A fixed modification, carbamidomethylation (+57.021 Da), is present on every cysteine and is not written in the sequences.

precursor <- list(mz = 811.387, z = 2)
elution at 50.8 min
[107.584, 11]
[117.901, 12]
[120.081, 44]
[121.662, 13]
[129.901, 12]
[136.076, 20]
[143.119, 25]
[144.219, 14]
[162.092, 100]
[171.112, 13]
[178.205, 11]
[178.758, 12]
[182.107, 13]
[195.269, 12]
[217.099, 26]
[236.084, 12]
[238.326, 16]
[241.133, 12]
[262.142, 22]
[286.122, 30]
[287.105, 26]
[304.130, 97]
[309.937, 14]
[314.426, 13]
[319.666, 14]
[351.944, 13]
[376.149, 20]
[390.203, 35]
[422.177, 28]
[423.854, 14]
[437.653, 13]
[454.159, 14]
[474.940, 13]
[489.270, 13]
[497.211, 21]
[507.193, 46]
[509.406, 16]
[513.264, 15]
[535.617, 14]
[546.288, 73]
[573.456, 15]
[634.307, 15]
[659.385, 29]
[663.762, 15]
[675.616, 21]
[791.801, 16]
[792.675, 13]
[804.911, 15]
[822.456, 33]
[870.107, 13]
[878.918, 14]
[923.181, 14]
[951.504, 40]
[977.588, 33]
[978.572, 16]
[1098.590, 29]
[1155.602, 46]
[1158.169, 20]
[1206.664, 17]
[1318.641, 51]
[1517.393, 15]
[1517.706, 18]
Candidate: (ac)-FNYGFEYLGVQDK, probability 0.90
Modifications: acetylation on the N-terminus | Chemical formula: C77H104N16O23 | Theoretical neutral mass: 1620.7460 Da | Protein's organism: Homo sapiens | Observed mass: 1620.759 Da | Order not shown by the fragments: F1-N2, Y3-E6, D12-K13
Peak labels:
120.081  immonium F
136.076  immonium Y
162.092  a(1)
262.142  y(2)
286.122  b(2)-H2O
287.105  b(2)-NH3
304.130  b(2)
390.203  y(3)
489.270  y(4)
507.193  b(4)-NH3
546.288  y(5)
659.385  y(6)
822.456  y(7)
1318.641  y(11)

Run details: Sample organism: Homo sapiens. Digest: trypsin. Fragmentation was carried out by HCD.